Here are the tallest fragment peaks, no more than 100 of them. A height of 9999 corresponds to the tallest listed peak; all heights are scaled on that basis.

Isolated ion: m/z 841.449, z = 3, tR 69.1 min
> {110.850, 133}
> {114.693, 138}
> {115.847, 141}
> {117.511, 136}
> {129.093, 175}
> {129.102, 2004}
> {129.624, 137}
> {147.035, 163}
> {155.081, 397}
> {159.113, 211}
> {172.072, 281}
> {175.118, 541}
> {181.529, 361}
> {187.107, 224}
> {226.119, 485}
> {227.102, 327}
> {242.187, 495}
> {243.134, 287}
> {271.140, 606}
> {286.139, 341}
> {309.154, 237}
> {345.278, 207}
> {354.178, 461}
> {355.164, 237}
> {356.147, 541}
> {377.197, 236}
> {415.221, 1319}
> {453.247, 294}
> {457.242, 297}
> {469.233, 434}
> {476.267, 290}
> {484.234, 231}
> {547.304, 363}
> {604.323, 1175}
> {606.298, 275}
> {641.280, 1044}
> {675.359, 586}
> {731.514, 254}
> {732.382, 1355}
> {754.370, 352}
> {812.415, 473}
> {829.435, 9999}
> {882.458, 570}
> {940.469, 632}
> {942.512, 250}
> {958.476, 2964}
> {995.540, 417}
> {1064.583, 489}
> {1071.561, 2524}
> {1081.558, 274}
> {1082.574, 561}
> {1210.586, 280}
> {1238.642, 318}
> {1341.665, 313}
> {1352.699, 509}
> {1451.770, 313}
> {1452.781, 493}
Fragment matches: 175.118 y1, 377.197 y3, 476.267 y4, 547.304 y5, 604.323 y6, 675.359 y7, 732.382 y8, 829.435 y9, 415.221 y9^2, 958.476 y10, 1071.561 y11, 242.187 b2, 882.458 b8, 995.540 b9, 1082.574 b10, 1352.699 b13, 1451.770 b14, 812.415 y9-NH3, 940.469 y10-H2O, 155.081 internal PG, 159.113 internal SV-CO, 172.072 internal GN, 187.107 internal SV, 226.119 internal PGA, 227.102 internal PE, 243.134 internal Q[Deamidated]L, 271.140 internal VGN, 286.139 internal LGD, 354.178 internal PGAGA, 355.164 internal EPGA, 356.147 internal PEQ[Deamidated], 453.247 internal PGAGAV, 469.233 internal PEQ[Deamidated]L, 641.280 internal PEQ[Deamidated]LGD, 1452.781 b14 13C
Best candidate: LKPEQ[Deamidated]LGDISVGNVLEPGAGAVMAR
Confidence: 90%
Calculated mass: 2521.3210 Da | Backbone bonds with an ion: 15 of 24 | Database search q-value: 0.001 | Protein match: 3-ketoacyl-CoA thiolase A, peroxisomal (Acaa1a, Q921H8) | Residues: 78-102 | Taxon: Mus musculus | Neutral mass: 2521.325 Da

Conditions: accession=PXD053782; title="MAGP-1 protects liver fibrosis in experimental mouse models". This sample is of Mus musculus origin. Protein digestion was performed with trypsin. How were the spectra acquired? On LTQ Orbitrap Elite, using HCD.